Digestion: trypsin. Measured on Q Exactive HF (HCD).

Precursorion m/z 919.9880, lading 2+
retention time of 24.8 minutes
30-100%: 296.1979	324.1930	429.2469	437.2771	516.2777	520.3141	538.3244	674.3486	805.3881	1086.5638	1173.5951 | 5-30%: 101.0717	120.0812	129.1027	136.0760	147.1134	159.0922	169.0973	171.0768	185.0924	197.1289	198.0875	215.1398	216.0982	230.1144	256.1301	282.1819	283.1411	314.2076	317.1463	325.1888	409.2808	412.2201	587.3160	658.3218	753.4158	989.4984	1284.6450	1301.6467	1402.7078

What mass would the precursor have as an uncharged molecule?
1837.961 Da, i.e. (m/z − 1.00728) × 2.

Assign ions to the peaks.
147.1134 (y_1) | 429.2469 (y_4) | 516.2777 (y_5) | 587.3160 (y_6) | 674.3486 (y_7) | 805.3881 (y_8) | 1086.5638 (y_11) | 1173.5951 (y_12) | 1301.6467 (y_13) | 1402.7078 (y_14) | 324.1930 (b_3) | 437.2771 (b_4) | 538.3244 (b_5) | 753.4158 (b_7) | 129.1027 (y_1-H2O) | 412.2201 (y_4-NH3) | 520.3141 (b_5-H2O) | 197.1289 (a_2) | 296.1979 (a_3) | 409.2808 (a_4) | 169.0973 (int PA) | 185.0924 (int SP) | 198.0875 (int QS-H2O) | 215.1398 (int LT) | 216.0982 (int QS) | 230.1144 (int TQ) | 256.1301 (int SPA) | 282.1819 (int PAI) | 283.1411 (int PGQ) | 314.2076 (int VLT) | 317.1463 (int TQS) | 101.0717 (Q immonium)

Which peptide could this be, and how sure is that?
  [-17.0265]-QIVLTQSPAIMSASPGQK (prob. 99%)

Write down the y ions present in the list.
y1, y4, y5, y6, y7, y8, y11, y12, y13 and y14.

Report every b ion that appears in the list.
b3, b4, b5 and b7.

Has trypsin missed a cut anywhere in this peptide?
Zero.